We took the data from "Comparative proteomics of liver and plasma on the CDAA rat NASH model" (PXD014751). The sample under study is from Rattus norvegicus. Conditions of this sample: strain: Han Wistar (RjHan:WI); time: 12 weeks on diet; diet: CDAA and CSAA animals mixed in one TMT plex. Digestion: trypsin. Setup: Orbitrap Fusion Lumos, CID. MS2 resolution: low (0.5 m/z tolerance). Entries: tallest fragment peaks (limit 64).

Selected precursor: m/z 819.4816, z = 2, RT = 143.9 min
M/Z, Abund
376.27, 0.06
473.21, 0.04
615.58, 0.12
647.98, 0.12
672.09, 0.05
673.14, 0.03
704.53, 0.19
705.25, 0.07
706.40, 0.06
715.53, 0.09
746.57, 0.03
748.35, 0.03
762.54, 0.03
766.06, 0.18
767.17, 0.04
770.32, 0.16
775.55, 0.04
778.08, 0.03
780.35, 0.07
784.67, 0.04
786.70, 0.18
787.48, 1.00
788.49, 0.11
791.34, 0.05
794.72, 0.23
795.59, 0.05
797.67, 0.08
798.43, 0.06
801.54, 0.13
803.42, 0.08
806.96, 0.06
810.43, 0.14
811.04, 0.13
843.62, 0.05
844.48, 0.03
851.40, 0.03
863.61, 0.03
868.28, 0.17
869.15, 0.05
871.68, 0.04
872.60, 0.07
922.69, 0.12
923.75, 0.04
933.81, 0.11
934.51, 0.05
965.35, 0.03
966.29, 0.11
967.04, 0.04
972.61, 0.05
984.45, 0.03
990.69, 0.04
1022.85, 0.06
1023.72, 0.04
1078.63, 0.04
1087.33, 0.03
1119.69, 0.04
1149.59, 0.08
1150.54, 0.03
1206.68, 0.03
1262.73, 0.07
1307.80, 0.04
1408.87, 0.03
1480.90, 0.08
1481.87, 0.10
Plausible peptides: {"[TMT6plex]-TTSFNANLALK[TMT6plex]": 0.99}
Calculated mass: 1636.9554 Da; Bond coverage: 10 of 10; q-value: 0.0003; Order not shown by the fragments: none
Fragment matches:
376.27: y1
787.48: y5
972.61: y7
1119.69: y8
1206.68: y9
1307.80: y10
780.35: b5
851.40: b6
965.35: b7
1078.63: b8
1149.59: b9
1262.73: b10
770.32: y5-NH3
810.43: precursor-H2O^2+
788.49: y5 13C
1150.54: b9 13C